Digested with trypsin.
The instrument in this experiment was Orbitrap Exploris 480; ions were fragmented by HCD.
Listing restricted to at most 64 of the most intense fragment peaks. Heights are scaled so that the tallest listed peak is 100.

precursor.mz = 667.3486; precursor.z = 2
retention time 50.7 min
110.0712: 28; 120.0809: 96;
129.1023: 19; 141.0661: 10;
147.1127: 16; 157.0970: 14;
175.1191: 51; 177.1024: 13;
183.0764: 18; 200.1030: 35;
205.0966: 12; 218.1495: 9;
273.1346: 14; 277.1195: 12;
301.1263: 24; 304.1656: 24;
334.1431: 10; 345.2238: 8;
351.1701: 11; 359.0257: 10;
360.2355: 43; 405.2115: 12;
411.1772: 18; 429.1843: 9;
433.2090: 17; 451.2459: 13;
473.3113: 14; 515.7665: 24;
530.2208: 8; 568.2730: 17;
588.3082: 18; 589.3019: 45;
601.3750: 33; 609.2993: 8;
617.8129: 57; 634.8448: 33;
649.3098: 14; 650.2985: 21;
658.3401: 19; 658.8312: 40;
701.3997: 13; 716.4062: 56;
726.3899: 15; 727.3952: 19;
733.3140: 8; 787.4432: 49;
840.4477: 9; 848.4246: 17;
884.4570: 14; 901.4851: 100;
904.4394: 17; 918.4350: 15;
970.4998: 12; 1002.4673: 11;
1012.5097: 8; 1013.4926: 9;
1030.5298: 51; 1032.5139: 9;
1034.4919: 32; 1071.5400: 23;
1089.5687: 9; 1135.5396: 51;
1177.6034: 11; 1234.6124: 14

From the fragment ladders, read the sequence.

Neutral precursor mass: 1332.683 Da, from m/z 667.3486 at charge 2+.

y-ion ladder, read starting at the C-terminus, from H2O plus a proton (19.018):
y1 175.1191: +156.1013 = R
y3 360.2355: +185.1164 = a gap that could be G + K
y5 601.3750: +241.1395 = a gap that could be L/I + Q
y6 716.4062: +115.0312 = D
y7 787.4432: +71.0370 = A
y8 901.4851: +114.0419 = N
y9 1030.5298: +129.0447 = E
y10 1177.6034: +147.0736 = F
y11 1234.6124: +57.0090 = G
The last y ion falls 99.08 short of MH+, which corresponds to V

b series, reading in from the N-terminus, initial value a proton (1.007):
b(n) 157.0970: +156.0897 = a gap that could be R, or G + V
b(n) 304.1656: +147.0686 = F
b(n) 433.2090: +129.0434 = E
b(n) 733.3140: +300.1050 = a gap that could be H + Y, or N + W

Result: VGFENAD(241.1395 Da)(185.1164 Da)R, incomplete where a mass is shown.

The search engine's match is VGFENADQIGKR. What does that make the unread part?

- QI: calculated 241.143, observed 241.1395
- GK: calculated 185.116, observed 185.1164
Its calculated mass is 1332.679 Da, and the precursor gives 1332.683.

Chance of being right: 99%
Explained peaks: 120.0809 (imm. F) | 129.1023 (a2) | 157.0970 (b2) | 175.1191 (y1) | 177.1024 (int(GF-CO)) | 205.0966 (int(GF)) | 277.1195 (int(FE)) | 304.1656 (b3) | 360.2355 (y3) | 405.2115 (a4) | 433.2090 (b4) | 451.2459 (y8++) | 515.7665 (y9++) | 530.2208 (b5-NH3) | 589.3019 (y10++) | 601.3750 (y5) | 609.2993 (y11-NH3++) | 617.8129 (y11++) | 658.3401 (precursor-H2O++) | 658.8312 (precursor-NH3++) | 716.4062 (y6) | 733.3140 (b7) | 787.4432 (y7) | 884.4570 (y8-NH3) | 901.4851 (y8) | 1012.5097 (y9-H2O) | 1013.4926 (y9-NH3) | 1030.5298 (y9) | 1177.6034 (y10) | 1234.6124 (y11)
Probably mixed in: AQTGEM[Oxidation]IDQGLR, 2+, precursor 667.82. Ions: 200.1030 (b2) | 345.2238 (y3) | 588.3082 (y5) | 848.4246 (y7) | 1034.4919 (y9) | 1135.5396 (y10)